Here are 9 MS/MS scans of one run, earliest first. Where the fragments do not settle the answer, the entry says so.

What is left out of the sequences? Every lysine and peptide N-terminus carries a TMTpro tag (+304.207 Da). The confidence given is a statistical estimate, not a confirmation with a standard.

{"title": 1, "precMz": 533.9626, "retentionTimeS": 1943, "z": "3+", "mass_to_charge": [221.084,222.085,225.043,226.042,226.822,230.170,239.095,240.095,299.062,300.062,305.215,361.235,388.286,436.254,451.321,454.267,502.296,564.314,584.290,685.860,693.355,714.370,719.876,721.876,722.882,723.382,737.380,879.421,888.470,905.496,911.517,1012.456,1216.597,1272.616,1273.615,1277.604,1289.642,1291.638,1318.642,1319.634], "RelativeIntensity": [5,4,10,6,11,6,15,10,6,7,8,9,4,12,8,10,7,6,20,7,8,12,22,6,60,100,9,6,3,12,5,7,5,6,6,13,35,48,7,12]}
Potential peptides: {"MQEGQ(deam)NRK": "tentative"}
Neutral mass: 1598.866 Da
Marked peaks:
451.321: y1
361.235: y3(2+)
454.267: y5(2+)
436.254: b1
564.314: b2
693.355: b3
879.421: b5
305.215: whole tag

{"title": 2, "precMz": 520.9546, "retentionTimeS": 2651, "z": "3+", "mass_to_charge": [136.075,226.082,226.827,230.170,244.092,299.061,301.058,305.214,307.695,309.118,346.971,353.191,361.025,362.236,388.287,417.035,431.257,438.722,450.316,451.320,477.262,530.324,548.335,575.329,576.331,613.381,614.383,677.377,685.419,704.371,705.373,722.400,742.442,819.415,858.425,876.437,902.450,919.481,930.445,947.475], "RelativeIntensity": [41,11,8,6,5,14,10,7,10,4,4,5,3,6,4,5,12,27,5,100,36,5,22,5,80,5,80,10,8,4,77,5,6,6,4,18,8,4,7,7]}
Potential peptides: {"GS(fo)VENGAYK": "fairly confident"}
Mods: formylation on S2
Neutral mass: 1559.842 Da
Marked peaks:
451.320: y1
614.383: y2
307.695: y2(2+)
685.419: y3
742.442: y4
362.236: b1
477.262: b2
576.331: b3
705.373: b4
819.415: b5
876.437: b6
947.475: b7
858.425: b6-H2O
930.445: b7-NH3
548.335: a3
677.377: a4
919.481: a7
226.082: internal-EN-H2O
244.092: internal-EN
136.075: Imm-Y
305.214: whole tag

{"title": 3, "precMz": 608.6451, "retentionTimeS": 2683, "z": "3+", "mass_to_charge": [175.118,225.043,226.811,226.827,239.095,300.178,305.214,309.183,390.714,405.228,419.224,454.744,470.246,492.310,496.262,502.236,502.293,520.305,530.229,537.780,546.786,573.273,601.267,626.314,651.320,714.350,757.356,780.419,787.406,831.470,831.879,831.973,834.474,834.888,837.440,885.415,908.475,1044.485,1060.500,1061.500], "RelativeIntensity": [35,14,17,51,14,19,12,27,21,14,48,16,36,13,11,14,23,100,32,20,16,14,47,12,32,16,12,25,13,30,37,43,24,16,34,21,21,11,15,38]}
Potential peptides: {"GGTPYGATTIAGGD(-h2o)GSR": "doubtful", "GGTPYGATTIAGGDGS(-h2o)R": "doubtful"}
The fragments leave the site open.
Neutral mass: 1822.913 Da
Marked peaks, assuming the first:
175.118: y1
530.229: y6
601.267: y7
714.350: y8
520.305: b3
780.419: b5
837.440: b6
908.475: b7
502.293: b3-H2O
492.310: a3
305.214: whole tag

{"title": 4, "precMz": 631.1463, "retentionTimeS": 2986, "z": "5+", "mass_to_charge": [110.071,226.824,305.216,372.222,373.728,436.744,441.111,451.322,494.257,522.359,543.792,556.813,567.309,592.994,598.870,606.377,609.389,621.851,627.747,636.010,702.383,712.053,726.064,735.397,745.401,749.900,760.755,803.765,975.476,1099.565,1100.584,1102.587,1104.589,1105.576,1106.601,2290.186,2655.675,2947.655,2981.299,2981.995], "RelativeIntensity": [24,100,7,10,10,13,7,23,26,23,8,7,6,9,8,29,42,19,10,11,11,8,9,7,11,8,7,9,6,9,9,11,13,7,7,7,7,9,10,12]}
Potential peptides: not identified
Neutral mass: 3150.695 Da

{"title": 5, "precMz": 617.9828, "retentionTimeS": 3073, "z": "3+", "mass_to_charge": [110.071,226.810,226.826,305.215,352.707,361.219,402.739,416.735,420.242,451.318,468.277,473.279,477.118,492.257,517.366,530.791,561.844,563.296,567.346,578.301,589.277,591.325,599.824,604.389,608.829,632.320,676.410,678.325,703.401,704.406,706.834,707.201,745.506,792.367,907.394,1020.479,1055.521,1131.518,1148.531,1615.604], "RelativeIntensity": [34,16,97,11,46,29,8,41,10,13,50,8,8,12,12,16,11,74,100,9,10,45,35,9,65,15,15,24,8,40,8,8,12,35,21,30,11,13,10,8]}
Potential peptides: {"YVHQLDNN(deam)ASVMR": "confident"}
Mods: deamidation on N8
Neutral mass: 1850.927 Da
Marked peaks:
492.257: y4
563.296: y5
678.325: y6
792.367: y7
907.394: y8
1020.479: y9
1148.531: y10
468.277: b1
567.346: b2
704.406: b3
352.707: b3(2+)
416.735: b4(2+)
473.279: b5(2+)
530.791: b6(2+)
1131.518: y10-NH3
676.410: a3
110.071: Imm-H
305.215: whole tag

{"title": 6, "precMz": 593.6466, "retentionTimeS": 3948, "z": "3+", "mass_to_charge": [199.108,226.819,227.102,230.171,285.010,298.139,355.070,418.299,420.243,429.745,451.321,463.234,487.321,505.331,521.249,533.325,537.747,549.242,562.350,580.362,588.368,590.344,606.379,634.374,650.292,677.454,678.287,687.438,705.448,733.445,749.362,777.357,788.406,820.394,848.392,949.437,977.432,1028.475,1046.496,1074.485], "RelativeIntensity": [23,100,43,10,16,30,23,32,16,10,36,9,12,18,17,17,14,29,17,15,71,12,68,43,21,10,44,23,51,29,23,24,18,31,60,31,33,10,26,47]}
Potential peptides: {"ISTVPEAVEMQS(fo)R": "leaning"}
Neutral mass: 1777.918 Da
Marked peaks:
549.242: y4
678.287: y5
777.357: y6
848.392: y7
977.432: y8
1074.485: y9
537.747: y9(2+)
418.299: b1
505.331: b2
606.379: b3
705.448: b4
487.321: b2-H2O
588.368: b3-H2O
687.438: b4-H2O
677.454: a4
199.108: internal-PE-CO
227.102: internal-PE
298.139: internal-PEA

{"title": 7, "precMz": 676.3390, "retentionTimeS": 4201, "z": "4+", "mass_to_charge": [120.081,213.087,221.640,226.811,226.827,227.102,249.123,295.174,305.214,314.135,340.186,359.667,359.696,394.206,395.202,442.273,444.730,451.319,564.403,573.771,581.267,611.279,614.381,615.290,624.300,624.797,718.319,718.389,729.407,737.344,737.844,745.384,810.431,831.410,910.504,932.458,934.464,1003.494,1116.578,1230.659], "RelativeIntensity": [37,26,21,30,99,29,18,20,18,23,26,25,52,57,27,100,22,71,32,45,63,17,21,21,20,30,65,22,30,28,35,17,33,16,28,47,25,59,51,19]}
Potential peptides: {"HFES(fo)TPDTPEIIATIHGEGYR": "tentative", "HFEST(fo)PDTPEIIATIHGEGYR": "doubtful"}
The fragments leave the site open.
Neutral mass: 2701.327 Da
Marked peaks, assuming the first:
395.202: y3
581.267: y5
718.319: y6
359.667: y6(2+)
831.410: y7
932.458: y8
1003.494: y9
1116.578: y10
442.273: b1
221.640: b1(2+)
295.174: b2(2+)
718.389: b3
359.696: b3(2+)
934.464: b5
573.771: b7(2+)
624.300: b8(2+)
737.344: b10(2+)
615.290: b8-H2O(2+)
213.087: internal-PD
227.102: internal-PE
314.135: internal-S(fo)TP
340.186: internal-PEI
120.081: Imm-F
305.214: whole tag
624.797: b8(2+) 13C
737.844: b10(2+) 13C

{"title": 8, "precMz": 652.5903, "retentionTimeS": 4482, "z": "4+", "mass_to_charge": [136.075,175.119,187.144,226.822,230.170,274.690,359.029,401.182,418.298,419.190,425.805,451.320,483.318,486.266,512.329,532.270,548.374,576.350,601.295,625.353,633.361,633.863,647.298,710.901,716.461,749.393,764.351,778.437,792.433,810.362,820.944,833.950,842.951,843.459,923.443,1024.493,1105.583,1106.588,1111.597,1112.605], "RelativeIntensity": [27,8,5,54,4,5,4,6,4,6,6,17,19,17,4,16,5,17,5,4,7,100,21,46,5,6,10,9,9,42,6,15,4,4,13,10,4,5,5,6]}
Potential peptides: {"LKDGEDPGYTLYDLS(fo)ER": "fairly confident"}
Mods: formylation on S15
Neutral mass: 2606.332 Da
Marked peaks:
175.119: y1
419.190: y3
532.270: y4
647.298: y5
810.362: y6
923.443: y7
1024.493: y8
418.298: b1
425.805: b2(2+)
483.318: b3(2+)
576.350: b5(2+)
633.863: b6(2+)
710.901: b8(2+)
792.433: b9(2+)
842.951: b10(2+)
401.182: y3-H2O
625.353: b6-NH3(2+)
833.950: b10-H2O(2+)
136.075: Imm-Y
843.459: b10(2+) 13C

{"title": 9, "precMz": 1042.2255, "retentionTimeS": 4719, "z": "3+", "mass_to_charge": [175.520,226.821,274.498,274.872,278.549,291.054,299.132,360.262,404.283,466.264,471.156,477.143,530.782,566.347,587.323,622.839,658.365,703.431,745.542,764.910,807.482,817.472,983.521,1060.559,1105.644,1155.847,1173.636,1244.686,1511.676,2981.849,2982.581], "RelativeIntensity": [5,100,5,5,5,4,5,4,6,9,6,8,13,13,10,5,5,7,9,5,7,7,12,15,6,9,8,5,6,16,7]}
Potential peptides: {"VADLNNEIAAASSEQTTGIQQIS(fo)K": "tentative"}
Neutral mass: 3123.655 Da
Marked peaks:
566.347: y2
807.482: y4
1105.644: y7
404.283: b1
703.431: b4
817.472: b5
1060.559: b7
1173.636: b8
1244.686: b9

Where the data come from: Digested with trypsin. The mass spectrometer was Orbitrap Fusion Lumos.